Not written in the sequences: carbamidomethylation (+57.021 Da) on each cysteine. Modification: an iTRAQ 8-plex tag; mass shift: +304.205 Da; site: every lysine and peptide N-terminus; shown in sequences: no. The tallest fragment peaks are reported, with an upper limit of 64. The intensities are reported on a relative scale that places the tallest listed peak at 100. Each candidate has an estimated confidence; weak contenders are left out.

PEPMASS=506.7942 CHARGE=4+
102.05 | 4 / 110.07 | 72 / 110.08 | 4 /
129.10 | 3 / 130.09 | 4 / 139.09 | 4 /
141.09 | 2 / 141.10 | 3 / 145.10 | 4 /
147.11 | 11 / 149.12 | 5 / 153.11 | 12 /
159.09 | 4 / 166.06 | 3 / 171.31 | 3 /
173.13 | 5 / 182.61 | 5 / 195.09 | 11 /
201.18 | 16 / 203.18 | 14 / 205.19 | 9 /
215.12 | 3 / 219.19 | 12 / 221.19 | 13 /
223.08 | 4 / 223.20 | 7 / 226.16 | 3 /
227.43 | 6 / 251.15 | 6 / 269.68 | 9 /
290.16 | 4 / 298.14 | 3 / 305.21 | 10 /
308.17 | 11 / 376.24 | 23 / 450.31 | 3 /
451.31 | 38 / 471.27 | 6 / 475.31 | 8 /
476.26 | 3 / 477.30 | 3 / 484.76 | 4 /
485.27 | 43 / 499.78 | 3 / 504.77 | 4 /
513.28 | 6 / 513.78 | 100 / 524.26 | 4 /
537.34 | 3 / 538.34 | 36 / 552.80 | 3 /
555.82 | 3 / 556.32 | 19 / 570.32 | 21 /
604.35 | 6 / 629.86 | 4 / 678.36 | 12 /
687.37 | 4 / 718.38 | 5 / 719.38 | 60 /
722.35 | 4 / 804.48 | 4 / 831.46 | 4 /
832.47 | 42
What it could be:
#1 AVEDIHGLFSLSK [confident, 99%]
Elemental formula: C78[13C]14H150N22[15N]2O26 | Precursor error: -4.3 ppm | Matched intensity: 69% | Backbone bonds with an ion: 11 of 12 | Source protein: Eukaryotic translation initiation factor 3 subunit A (EIF3A, A0A452EWF9) | Residues: 252-264 | Neutral mass: 2023.148 Da
What each peak is:
102.05 | 4 "Imm-E" / 110.07 | 72 "Imm-H" / 110.08 | 4 "n/a" /
129.10 | 3 "n/a" / 130.09 | 4 "n/a" / 139.09 | 4 "n/a" /
141.09 | 2 "n/a" / 141.10 | 3 "n/a" / 145.10 | 4 "n/a" /
147.11 | 11 "n/a" / 149.12 | 5 "n/a" / 153.11 | 12 "n/a" /
159.09 | 4 "n/a" / 166.06 | 3 "n/a" / 171.31 | 3 "n/a" /
173.13 | 5 "n/a" / 182.61 | 5 "n/a" / 195.09 | 11 "HG internal" /
201.18 | 16 "n/a" / 203.18 | 14 "n/a" / 205.19 | 9 "n/a" /
215.12 | 3 "n/a" / 219.19 | 12 "n/a" / 221.19 | 13 "n/a" /
223.08 | 4 "n/a" / 223.20 | 7 "n/a" / 226.16 | 3 "y1++" /
227.43 | 6 "n/a" / 251.15 | 6 "IH internal" / 269.68 | 9 "y2++" /
290.16 | 4 "n/a" / 298.14 | 3 "n/a" / 305.21 | 10 "whole tag" /
308.17 | 11 "IHG internal" / 376.24 | 23 "b1" / 450.31 | 3 "n/a" /
451.31 | 38 "y1" / 471.27 | 6 "n/a" / 475.31 | 8 "b2" /
476.26 | 3 "b6-H2O++" / 477.30 | 3 "n/a" / 484.76 | 4 "n/a" /
485.27 | 43 "b6++" / 499.78 | 3 "n/a" / 504.77 | 4 "b7-H2O++" /
513.28 | 6 "n/a" / 513.78 | 100 "b7++" / 524.26 | 4 "n/a" /
537.34 | 3 "n/a" / 538.34 | 36 "y2" / 552.80 | 3 "n/a" /
555.82 | 3 "n/a" / 556.32 | 19 "n/a" / 570.32 | 21 "b8++" /
604.35 | 6 "b3" / 629.86 | 4 "n/a" / 678.36 | 12 "b10-H2O++" /
687.37 | 4 "b10++" / 718.38 | 5 "n/a" / 719.38 | 60 "b4" /
722.35 | 4 "n/a" / 804.48 | 4 "a5" / 831.46 | 4 "n/a" /
832.47 | 42 "b5"

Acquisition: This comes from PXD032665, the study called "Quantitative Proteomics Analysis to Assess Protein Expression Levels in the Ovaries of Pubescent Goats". Origin (species): Capra hircus. Sample conditions: strain: Anhui white goat; material: ovary; itraq mix: prepubertal and pubertal ovaries. Protein cleavage by trypsin. Analysis was carried out on Q Exactive HF.